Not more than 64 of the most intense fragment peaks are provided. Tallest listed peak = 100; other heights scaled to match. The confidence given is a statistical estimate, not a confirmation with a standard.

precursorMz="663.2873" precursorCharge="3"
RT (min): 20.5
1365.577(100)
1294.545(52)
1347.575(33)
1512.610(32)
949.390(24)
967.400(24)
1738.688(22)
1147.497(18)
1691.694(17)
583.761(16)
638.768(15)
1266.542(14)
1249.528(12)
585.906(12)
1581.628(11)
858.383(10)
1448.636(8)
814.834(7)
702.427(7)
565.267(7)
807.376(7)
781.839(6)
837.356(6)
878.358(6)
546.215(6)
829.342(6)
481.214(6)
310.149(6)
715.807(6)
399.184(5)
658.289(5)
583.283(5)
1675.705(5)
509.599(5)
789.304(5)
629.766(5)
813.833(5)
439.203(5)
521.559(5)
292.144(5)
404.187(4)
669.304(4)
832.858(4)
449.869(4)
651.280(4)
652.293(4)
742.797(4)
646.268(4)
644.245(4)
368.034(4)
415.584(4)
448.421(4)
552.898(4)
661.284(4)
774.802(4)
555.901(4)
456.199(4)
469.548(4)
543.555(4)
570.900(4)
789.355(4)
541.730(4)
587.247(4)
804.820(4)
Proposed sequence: HTAVSSHSC(cam)PTEAM(ox)NELT (prob. 0.99)
Calculated monoisotopic mass: 1986.8411 Da
Precursor error: -0.5 ppm
Bond coverage: 9 of 17
Precursor neutral mass: 1986.840 Da
Peak identities:
m/z 310.149: b(3)
m/z 583.283: b(6)
m/z 292.144: b(6)++
m/z 807.376: b(8)
m/z 404.187: b(8)++
m/z 967.400: b(9)
m/z 1294.545: b(12)
m/z 1365.577: b(13)
m/z 1512.610: b(14)
m/z 813.833: b(15)++
m/z 878.358: b(16)++
m/z 565.267: b(6)-H2O
m/z 789.355: b(8)-H2O
m/z 949.390: b(9)-H2O
m/z 1147.497: b(11)-H2O
m/z 638.768: b(12)-H2O++
m/z 1347.575: b(13)-H2O
m/z 804.820: b(15)-H2O++
m/z 1691.694: b(16)-CH4SO
m/z 1738.688: b(16)-NH3
m/z 1266.542: a(12)
m/z 399.184: int(PTEA)

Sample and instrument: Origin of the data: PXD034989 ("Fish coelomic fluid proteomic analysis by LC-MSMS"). Enzymatic digestion was performed using trypsin. Data acquired on timsTOF Pro.